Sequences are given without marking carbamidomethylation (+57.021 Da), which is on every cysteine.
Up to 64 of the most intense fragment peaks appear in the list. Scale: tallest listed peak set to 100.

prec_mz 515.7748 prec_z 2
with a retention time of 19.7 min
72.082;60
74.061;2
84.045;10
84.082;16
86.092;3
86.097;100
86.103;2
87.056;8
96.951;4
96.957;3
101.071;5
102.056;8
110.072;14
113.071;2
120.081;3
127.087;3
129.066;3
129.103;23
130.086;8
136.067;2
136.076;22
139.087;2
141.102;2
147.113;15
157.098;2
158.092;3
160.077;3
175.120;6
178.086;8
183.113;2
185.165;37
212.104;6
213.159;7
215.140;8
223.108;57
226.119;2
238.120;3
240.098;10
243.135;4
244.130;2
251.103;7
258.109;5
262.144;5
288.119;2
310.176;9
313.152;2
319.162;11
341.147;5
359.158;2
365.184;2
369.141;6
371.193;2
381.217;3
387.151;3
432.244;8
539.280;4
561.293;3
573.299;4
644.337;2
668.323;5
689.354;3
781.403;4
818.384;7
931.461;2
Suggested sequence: VLEQELGDK
Assignment confidence: near certain
Molecular formula: C44H75N11O17; Theoretical neutral mass: 1029.5342 Da; Precursor mass error: +0.8 ppm; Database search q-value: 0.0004; Precursor neutral mass: 1029.535 Da; Stretches of unproven order: none
Peak labels:
72.082 → immonium V
84.045 → immonium E-H2O
84.082 → immonium K-NH3
86.097 → immonium L/I
101.071 → immonium Q
102.056 → immonium E
129.103 → y1-H2O+
130.086 → y1-NH3+
147.113 → y1+
185.165 → a2+
213.159 → b2+
215.140 → internal LE-CO
240.098 → internal EQ-H2O
243.135 → internal LE
244.130 → y2-H2O+
258.109 → internal EQ
262.144 → y2+
319.162 → y3+
369.141 → internal EQE-H2O
371.193 → internal LEQ
387.151 → internal EQE
432.244 → y4+
561.293 → y5+
689.354 → y6+
818.384 → y7+
931.461 → y8+

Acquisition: The protease used was trypsin. Fragmentation by HCD.